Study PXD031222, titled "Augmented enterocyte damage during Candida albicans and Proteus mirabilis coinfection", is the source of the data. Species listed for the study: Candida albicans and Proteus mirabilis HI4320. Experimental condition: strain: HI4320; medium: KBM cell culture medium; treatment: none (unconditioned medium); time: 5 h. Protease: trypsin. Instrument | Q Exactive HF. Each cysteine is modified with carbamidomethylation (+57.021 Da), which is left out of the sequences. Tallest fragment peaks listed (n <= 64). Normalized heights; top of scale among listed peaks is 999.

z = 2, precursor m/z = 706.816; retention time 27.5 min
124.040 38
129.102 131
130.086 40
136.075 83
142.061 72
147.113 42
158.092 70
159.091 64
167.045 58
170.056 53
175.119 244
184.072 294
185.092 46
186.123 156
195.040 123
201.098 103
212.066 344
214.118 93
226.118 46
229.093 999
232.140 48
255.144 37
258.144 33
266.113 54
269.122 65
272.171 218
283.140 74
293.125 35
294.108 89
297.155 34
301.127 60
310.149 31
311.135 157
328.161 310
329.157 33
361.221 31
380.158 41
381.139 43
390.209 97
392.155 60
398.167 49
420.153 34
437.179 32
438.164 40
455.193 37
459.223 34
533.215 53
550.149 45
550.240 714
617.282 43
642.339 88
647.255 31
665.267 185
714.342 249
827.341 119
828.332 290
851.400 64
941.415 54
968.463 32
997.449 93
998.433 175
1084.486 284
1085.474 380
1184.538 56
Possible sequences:
- NNVSGIYN[+0.9840]CGTGR [secure]
Modifications: deamidation on N8
Molecular formula: C56H89N19O22S
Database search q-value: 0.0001
Interpreted peaks: 229.09 b2 | 550.24 y5 | 1085.47 y10 | 212.07 b2-NH3 | 328.16 b3 | 828.33 y7 | 175.12 y1 | 665.27 y6 | 998.43 y9 | 311.14 b3-NH3 | 186.12 int NV-CO | 201.10 a2 | 390.21 y4 | 214.12 int NV | 136.08 immonium Y | 158.09 y1-NH3 | 1184.54 y11 | 941.42 y8 | 533.22 y5-NH3 | 398.17 b4-NH3 | 232.14 y2 | 455.19 b5-NH3 | 258.14 int SGI | 310.15 b3-H2O | 647.26 y6-H2O